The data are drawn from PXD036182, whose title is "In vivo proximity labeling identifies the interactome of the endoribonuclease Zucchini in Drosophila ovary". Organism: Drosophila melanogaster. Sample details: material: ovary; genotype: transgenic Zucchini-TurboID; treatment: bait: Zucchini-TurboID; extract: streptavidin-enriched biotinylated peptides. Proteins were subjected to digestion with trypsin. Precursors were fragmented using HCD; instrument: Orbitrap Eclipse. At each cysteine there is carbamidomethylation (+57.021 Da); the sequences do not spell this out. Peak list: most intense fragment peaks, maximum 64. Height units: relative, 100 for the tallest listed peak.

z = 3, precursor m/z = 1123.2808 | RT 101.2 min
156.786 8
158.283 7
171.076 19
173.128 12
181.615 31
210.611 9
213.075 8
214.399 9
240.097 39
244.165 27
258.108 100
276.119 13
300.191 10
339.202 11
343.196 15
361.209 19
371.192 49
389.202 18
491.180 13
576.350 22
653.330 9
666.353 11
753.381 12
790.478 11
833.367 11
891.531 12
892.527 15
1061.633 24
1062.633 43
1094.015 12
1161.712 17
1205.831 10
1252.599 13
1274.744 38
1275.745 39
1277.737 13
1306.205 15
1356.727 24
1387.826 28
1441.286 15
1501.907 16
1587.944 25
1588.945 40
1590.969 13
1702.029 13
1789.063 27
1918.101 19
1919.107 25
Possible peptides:
1) STSIVGLTDEYTALESLSLINVGLTTLKGFPK [0.90]
Mods: none; Theoretical neutral mass: 3366.8174 Da; Error: +0.9 ppm; Intensity explained: 50%; Cleavages seen: 10 of 31; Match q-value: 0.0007; Measured neutral mass: 3366.821 Da; Order not shown by the fragments: S1-S3, V5-L17, S18-L19, N21-V22, G23-L24, T26-L27, K28-F30, P31-K32
Fragment matches:
m/z 244.165: y2
m/z 576.350: y5
m/z 790.478: y7
m/z 891.531: y8
m/z 1061.633: y10
m/z 1274.744: y12
m/z 1387.826: y13
m/z 1587.944: y15
m/z 276.119: b3
m/z 389.202: b4
m/z 171.076: b2-H2O
m/z 258.108: b3-H2O
m/z 371.192: b4-H2O
m/z 361.209: a4
m/z 300.191: internal SIV
m/z 1275.745: y12 isotope
m/z 1588.945: y15 isotope